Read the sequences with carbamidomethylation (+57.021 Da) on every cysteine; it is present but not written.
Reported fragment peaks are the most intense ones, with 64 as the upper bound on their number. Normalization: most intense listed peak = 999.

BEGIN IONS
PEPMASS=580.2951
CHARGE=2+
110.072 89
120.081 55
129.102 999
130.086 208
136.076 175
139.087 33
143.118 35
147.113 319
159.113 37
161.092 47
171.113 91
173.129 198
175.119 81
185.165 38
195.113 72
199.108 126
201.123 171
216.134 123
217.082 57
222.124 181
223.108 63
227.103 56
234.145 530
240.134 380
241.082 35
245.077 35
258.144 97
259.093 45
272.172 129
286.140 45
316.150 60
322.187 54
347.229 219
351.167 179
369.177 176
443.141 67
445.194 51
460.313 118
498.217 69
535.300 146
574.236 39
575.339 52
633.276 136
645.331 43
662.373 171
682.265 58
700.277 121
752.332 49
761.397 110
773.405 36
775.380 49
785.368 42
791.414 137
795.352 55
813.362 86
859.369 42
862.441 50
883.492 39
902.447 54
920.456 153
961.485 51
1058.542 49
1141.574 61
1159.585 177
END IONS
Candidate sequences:
- [Gln->pyro-Glu]-QKEESDILSK - almost certain
Modified residues: cyclisation to pyroglutamate on the N-terminus; Monoisotopic mass: 1158.5768 Da; Precursor mass error: -1.0 ppm; Explained intensity: 72%; Backbone bonds with an ion: 8 of 9; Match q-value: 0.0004
Peak assignments: 147.113 [y1]; 234.145 [y2]; 347.229 [y3]; 460.313 [y4]; 575.339 [y5]; 662.373 [y6]; 791.414 [y7]; 920.456 [y8]; 240.134 [b2]; 369.177 [b3]; 498.217 [b4]; 700.277 [b6]; 813.362 [b7]; 129.102 [y1-H2O]; 130.086 [y1-NH3]; 216.134 [y2-H2O]; 773.405 [y7-H2O]; 902.447 [y8-H2O]; 222.124 [b2-H2O]; 223.108 [b2-NH3]; 351.167 [b3-H2O]; 682.265 [b6-H2O]; 795.352 [b7-H2O]; 785.368 [a7]; 1159.585 [precursor]; 173.129 [int. LS-CO]; 201.123 [int. LS]; 217.082 [int. ES]; 241.082 [int. EE-H2O]; 258.144 [int. KE]; 259.093 [int. EE]; 316.150 [int. SDI]; 445.194 [int. ESDI]

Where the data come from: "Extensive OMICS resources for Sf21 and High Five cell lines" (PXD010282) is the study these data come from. Species listed for the study: Spodoptera frugiperda and Trichoplusia ni. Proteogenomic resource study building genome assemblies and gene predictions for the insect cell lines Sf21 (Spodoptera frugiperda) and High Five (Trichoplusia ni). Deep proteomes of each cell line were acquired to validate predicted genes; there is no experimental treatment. Conditions of this sample: strain: Sf21; material: cells; extract: tryptic peptides, high pH reversed-phase prefractionated; method: MaxQuant Andromeda peak list, HCD FTMS. Enzyme: trypsin. The peak lists were processed by MaxQuant, which moves fragments of known charge to their 1+ m/z.